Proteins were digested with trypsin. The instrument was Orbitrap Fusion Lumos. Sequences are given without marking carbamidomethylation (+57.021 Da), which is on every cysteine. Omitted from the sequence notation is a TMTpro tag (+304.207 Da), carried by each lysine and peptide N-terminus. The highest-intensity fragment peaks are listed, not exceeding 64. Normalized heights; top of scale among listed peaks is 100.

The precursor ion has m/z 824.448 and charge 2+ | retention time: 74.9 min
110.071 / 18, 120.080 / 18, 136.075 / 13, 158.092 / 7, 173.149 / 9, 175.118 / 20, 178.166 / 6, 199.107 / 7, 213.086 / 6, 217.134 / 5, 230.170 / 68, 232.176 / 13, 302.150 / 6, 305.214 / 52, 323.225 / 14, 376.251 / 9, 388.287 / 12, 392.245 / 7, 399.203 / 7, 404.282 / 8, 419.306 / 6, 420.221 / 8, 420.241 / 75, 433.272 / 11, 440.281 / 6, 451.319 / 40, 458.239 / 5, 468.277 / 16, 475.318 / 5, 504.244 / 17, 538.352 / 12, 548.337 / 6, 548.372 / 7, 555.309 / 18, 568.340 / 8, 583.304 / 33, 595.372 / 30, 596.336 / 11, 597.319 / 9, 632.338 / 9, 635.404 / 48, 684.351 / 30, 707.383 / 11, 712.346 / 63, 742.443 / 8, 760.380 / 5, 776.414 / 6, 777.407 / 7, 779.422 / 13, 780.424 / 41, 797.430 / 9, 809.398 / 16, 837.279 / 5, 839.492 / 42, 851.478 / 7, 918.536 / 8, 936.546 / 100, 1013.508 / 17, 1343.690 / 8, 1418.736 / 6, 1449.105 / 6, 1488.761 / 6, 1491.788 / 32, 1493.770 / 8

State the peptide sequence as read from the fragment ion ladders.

At charge 2+, a precursor m/z of 824.448 gives a neutral mass of 1646.881 Da.

Series: y; read from: C-terminus; start: water plus a proton (19.018):
y1 451.319: +432.301 = K(+304.21)
y2 538.352: +87.033 = S
y3 595.372: +57.020 = G
y4 742.443: +147.071 = F
y5 839.492: +97.049 = P
y6 936.546: +97.054 = P
End of the y ladder to MH+: 711.34 = an open gap

In the b series, reading runs from the N-terminus and begins at a proton (1.007):
b1 420.241: +419.234 = D with the terminal +304.21
b2 583.304: +163.063 = Y
b3 712.346: +129.042 = E
b4 809.398: +97.052 = P

The matched peptide reads DYEPPFGSK and has a calculated mass of 1646.880 Da.

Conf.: 99%
Marked peaks: {"imm. F": 120.08, "imm. Y": 136.08, "int PFG": 302.15, "tag ion": 305.21, "a1+": 392.25, "int PPFG": 399.20, "b1+": 420.24, "y1+": 451.32, "y2+": 538.35, "a2+": 555.31, "b2+": 583.30, "y3+": 595.37, "a3+": 684.35, "b3+": 712.35, "y4+": 742.44, "b4+": 809.40, "y5+": 839.49, "y6-H2O+": 918.54, "y6+": 936.55}